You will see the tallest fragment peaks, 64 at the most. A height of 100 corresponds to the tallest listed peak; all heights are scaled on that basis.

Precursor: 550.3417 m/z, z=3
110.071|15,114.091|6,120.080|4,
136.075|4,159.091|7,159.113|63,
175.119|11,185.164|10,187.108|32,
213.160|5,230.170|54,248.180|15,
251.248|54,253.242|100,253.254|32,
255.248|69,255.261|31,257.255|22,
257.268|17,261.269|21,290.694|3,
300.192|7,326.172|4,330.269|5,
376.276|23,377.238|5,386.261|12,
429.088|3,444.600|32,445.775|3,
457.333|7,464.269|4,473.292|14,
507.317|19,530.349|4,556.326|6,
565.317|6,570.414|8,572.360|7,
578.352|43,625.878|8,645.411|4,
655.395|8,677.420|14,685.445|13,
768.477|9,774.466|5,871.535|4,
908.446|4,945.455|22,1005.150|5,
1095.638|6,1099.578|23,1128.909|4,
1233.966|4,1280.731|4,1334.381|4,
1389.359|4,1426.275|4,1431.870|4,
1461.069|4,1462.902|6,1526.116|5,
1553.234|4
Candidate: SVLVK[TMT6plex]DTVAMK[TMT6plex], probability 99%
Modifications: a TMT 6/10/11-plex tag on K5 and a TMT 6/10/11-plex tag on K11
Calculated mass: 1647.9999 Da
Matched intensity: 31%
Bond coverage: 8 of 10
Stretches of unproven order: S1-V2, K5-D6
Ions assigned: 159.113 is a2, 230.170 is tag ion, 578.352 is y3, 187.108 is b2, 376.276 is y1, 507.317 is y2, 677.420 is y4, 685.445 is LVK[TMT6plex]D internal, 625.878 is y7++, 570.414 is LVK[TMT6plex] internal, 572.360 is VK[TMT6plex]D internal, 300.192 is b3, 1462.902 is y9, 871.535 is b6

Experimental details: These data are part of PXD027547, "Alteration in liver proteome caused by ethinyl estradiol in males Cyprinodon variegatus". The specimen is from Cyprinodon variegatus. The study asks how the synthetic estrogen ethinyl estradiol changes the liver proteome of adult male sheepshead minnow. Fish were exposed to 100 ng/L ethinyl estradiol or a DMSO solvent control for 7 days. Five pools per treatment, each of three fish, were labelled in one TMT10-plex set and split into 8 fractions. Digestion: trypsin. The instrument used was LTQ Orbitrap Elite.